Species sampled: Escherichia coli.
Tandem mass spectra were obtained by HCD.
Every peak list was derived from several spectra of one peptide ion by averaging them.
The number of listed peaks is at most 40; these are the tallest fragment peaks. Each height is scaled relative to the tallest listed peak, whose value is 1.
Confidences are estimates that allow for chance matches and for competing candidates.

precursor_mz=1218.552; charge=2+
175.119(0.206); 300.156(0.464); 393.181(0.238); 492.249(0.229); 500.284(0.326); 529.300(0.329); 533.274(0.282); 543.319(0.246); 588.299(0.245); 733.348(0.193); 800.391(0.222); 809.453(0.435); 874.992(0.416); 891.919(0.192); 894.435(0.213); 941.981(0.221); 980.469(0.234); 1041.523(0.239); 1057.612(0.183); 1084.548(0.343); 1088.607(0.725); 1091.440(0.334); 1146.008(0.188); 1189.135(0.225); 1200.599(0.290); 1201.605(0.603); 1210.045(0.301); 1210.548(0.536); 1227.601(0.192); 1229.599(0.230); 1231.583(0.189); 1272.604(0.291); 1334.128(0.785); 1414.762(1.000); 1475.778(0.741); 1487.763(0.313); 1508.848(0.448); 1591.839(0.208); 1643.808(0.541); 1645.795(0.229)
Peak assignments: 393.181: y3; 492.249: y4; 1041.523: y9; 1227.601: y10; 300.156: b3; 1210.045: parent-NH3²⁺; 1210.548: parent-NH3²⁺+i
Top hit: DALMQEYDDKWHQNGLVMDK
Probability correct: 90%
Modifications: none
Chemical formula: C105H158N28O35S2
Calculated monoisotopic mass: 2435.0886 Da
Bonds covered: 5 of 19
Order not shown by the fragments: D1-L3, M4-K10, H12-L16, M18-K20